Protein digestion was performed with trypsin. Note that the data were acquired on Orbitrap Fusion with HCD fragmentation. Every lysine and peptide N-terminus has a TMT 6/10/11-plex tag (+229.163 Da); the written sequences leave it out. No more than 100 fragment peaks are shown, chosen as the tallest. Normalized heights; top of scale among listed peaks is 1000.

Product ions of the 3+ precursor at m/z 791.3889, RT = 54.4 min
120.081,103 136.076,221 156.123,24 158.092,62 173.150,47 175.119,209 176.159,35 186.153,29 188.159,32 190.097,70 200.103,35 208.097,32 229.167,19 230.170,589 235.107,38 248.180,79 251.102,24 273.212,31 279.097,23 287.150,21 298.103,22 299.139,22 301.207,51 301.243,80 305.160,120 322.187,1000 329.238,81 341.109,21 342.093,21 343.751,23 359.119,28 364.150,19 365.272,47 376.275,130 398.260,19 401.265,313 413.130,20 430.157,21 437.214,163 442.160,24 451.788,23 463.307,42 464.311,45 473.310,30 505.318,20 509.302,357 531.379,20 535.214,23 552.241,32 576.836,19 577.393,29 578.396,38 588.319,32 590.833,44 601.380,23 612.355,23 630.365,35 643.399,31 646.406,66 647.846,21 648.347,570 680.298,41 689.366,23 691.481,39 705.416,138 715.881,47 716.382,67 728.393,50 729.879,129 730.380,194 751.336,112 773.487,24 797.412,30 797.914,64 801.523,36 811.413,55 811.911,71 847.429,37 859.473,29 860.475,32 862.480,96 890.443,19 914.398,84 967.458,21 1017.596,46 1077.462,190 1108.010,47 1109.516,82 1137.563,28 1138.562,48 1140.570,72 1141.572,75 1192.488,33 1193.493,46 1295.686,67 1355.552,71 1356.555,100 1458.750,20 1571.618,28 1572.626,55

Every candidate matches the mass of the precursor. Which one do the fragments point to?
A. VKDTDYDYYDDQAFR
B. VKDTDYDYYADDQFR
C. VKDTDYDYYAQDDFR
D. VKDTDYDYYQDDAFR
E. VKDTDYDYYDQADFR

C - VKDTDYDYYAQDDFR. Looking at matched b and y ions, we get 21 for A, 22 for B, 24 for C, 21 for D and 22 for E.

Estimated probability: 0.99
Peak labels: F immonium at 120.081; Y immonium at 136.076; y1-NH3 at 158.092; y1 at 175.119; int AQ at 200.103; cleaved tag at 230.170; int YA at 235.107; int DY-CO at 251.102; int DY at 279.097; a1 at 301.243; y2-NH3 at 305.160; y2 at 322.187; b1 at 329.238; b2^2+ at 343.751; int QDD at 359.119; b3^2+ at 401.265; int AQDD at 430.157; y3 at 437.214; int YDY at 442.160; b4^2+ at 451.788; b5^2+ at 509.302; y4-NH3 at 535.214; y4 at 552.241; b6^2+ at 590.833; b7^2+ at 648.347; y5 at 680.298; int KDTD at 689.366; b8^2+ at 729.879; b8^2+ 13C at 730.380; y6 at 751.336; b3 at 801.523; b9^2+ at 811.413; b9^2+ 13C at 811.911; y7 at 914.398; b5 at 1017.596; y8 at 1077.462; y9 at 1192.488; y9 13C at 1193.493; b7 at 1295.686; y10 at 1355.552; y10 13C at 1356.555; b8 at 1458.750; y12 at 1571.618